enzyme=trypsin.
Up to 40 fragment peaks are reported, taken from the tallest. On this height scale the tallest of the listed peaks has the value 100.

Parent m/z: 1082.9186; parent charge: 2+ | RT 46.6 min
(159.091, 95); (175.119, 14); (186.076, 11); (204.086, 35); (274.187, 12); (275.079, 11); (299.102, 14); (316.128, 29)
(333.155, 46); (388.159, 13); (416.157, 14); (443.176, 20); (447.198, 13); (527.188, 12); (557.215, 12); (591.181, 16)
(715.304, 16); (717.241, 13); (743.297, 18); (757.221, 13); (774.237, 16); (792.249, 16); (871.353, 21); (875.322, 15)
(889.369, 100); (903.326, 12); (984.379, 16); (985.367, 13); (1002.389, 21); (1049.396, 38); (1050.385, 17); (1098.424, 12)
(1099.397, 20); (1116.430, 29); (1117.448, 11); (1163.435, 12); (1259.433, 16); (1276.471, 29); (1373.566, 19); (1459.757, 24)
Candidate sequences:
  SGC(+57.02)NGDSGGPLNC(+57.02)PTEDGGWQ | 90%
Mods: carbamidomethylation on C3 and carbamidomethylation on C13
Theoretical neutral mass: 2163.8222 Da
Mass error: +0.2 ppm
Intensity explained: 72%
Bonds covered: 7 of 20
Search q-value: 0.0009
Peaks accounted for:
159.091  imm. W
275.079  int. C(+57.02)N
316.128  y2-NH3
333.155  y2
416.157  int. DGGW
443.176  int. PTED
447.198  y4
557.215  int. PTEDGG
591.181  b6
774.237  b9-H2O
792.249  b9
871.353  y8-H2O
889.369  y8
984.379  b11-H2O
985.367  b11-NH3
1002.389  b11
1049.396  y9
1098.424  b12-H2O
1099.397  b12-NH3
1116.430  b12
1163.435  y10
1259.433  b13-NH3
1276.471  b13
1373.566  y12